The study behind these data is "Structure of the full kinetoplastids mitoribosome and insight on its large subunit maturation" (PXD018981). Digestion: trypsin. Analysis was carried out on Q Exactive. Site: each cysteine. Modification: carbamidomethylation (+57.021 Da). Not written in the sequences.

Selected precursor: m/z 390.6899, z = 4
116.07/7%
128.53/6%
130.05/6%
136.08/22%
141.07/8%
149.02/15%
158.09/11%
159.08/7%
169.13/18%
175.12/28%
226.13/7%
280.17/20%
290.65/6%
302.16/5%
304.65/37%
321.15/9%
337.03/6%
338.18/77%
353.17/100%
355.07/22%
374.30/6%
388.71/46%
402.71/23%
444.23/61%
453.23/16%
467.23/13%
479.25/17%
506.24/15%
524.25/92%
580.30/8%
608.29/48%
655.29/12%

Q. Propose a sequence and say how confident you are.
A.
1) GQRHEPVTMGEYR	firm, 99%

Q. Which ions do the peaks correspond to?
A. 353.17 b6 2+; 524.25 y4; 338.18 y2; 444.23 b8-H2O 2+; 608.29 b5; 304.65 b5 2+; 175.12 y1; 402.71 b7 2+; 136.08 immonium Y; 479.25 b4; 453.23 b8 2+; 506.24 y4-H2O; 467.23 y3; 655.29 y5; 158.09 a2; 321.15 y2-NH3; 580.30 a5

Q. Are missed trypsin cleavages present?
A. Yes; the enzyme missed 1, after R3.

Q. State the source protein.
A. Large ribosomal subunit protein mL43 (C4B63_129g46, A0A2V2V6W7, Trypanosoma cruzi), residues 207 to 219 (shared; other genes: 2).

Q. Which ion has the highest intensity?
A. The peak at m/z 353.17 is b6 2+: the first 6 residues (GQRHEP), charge 2+.